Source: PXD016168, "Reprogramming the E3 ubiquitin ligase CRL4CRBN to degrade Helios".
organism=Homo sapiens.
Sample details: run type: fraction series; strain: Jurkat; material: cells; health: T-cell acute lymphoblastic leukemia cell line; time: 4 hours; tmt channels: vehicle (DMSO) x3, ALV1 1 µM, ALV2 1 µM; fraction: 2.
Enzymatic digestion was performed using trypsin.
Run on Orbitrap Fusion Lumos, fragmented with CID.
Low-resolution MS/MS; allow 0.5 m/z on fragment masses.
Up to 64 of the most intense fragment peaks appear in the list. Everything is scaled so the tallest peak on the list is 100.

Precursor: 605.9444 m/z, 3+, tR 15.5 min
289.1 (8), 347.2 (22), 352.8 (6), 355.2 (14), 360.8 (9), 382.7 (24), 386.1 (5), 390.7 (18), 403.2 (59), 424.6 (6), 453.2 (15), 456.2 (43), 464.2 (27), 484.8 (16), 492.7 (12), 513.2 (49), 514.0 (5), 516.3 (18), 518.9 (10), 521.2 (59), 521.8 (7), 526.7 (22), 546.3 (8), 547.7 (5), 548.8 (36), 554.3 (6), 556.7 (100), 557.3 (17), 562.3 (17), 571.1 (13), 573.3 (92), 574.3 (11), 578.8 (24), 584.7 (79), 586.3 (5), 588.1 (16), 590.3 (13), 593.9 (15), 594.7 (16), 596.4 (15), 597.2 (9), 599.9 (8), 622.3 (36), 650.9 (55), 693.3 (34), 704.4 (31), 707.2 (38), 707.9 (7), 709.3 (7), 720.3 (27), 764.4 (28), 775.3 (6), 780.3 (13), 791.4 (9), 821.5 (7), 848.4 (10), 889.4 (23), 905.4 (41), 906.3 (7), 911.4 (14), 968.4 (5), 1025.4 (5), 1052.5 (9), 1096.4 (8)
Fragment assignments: 289.1 (y2) | 403.2 (y3) | 516.3 (y4) | 573.3 (y5) | 704.4 (y6) | 352.8 (y6^2) | 775.3 (y7) | 889.4 (y9) | 1052.5 (y10) | 526.7 (y10^2) | 720.3 (y14^2) | 693.3 (b4) | 492.7 (b7^2) | 521.2 (b8^2) | 556.7 (b9^2) | 622.3 (b10^2) | 650.9 (b11^2) | 707.2 (b12^2) | 821.5 (b14^2) | 386.1 (y3-NH3) | 547.7 (b9-H2O^2) | 562.3 (b3 or y11^2) | 764.4 (b5 or b13^2) | 599.9 (precursor-H2O^3) | 574.3 (y5+i)
Best hit: (+229.16)-M(+15.99)GQMAM(+31.99)GGAMGINNR (weak); or (+229.16)-MGQM(+15.99)AM(+31.99)GGAMGINNR (very weak); or (+229.16)-MGQMAM(+31.99)GGAM(+15.99)GINNR (very weak)
Protein: Non-POU domain-containing octamer-binding protein (NONO, Q15233)
Protein's organism: Homo sapiens